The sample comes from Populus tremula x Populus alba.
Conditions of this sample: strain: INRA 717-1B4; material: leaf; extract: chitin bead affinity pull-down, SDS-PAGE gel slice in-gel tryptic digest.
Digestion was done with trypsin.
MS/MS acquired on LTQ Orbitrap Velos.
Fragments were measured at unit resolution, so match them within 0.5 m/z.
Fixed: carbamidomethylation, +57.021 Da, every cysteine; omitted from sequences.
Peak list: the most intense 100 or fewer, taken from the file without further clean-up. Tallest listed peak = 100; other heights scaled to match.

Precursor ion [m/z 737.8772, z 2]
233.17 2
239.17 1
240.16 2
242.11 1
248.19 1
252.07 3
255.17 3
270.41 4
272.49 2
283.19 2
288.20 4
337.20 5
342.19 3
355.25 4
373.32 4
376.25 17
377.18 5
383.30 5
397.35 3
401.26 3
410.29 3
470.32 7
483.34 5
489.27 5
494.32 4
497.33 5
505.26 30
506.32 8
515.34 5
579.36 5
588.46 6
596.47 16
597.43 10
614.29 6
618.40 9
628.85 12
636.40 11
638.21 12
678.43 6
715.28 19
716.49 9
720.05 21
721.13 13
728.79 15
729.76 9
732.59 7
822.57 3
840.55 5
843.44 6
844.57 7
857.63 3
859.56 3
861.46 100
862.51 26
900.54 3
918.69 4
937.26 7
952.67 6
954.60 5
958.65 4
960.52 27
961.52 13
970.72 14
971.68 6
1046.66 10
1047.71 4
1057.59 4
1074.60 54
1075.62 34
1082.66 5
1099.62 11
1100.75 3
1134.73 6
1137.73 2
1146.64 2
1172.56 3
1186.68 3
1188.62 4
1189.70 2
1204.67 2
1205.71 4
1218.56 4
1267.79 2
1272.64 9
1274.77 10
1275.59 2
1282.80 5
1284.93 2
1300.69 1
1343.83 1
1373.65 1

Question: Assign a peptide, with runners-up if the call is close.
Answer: LSSINVENIESNR (0.99)

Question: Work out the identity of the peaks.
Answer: b3 = 288.20, a4 = 373.32, y3 = 376.25, y3 M+1 = 377.18, b4-H2O = 383.30, b4 = 401.26, b5-H2O = 497.33, y4 = 505.26, y4 M+1 = 506.32, b5 = 515.34, b6-H2O = 596.47, b6 = 614.29, y5 = 618.40, y11-H2O(2+) = 628.85, y11(2+) = 638.21, precursor-H2O(2+) = 728.79, b8-NH3 = 840.55, y7-H2O = 843.44, b8 = 857.63, y7 = 861.46, y7 M+1 = 862.51, y8 = 960.52, y8 M+1 = 961.52, b9 = 970.72, b9 M+1 = 971.68, y9-NH3 = 1057.59, y9 = 1074.60, y9 M+1 = 1075.62, b10-NH3 = 1082.66, b10 = 1099.62, b10 M+1 = 1100.75, b11 = 1186.68, y11 = 1274.77, y11 M+1 = 1275.59, b12 = 1300.69

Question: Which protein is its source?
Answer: Fructose-bisphosphate aldolase (POPTR_001G468100, A9PEE1, Populus trichocarpa), residues 40 to 52 (not unique: other genes encoding it, 4).

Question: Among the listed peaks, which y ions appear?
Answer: y3, y4, y5, y7, y8, y9 and y11.

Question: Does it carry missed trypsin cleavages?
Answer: None.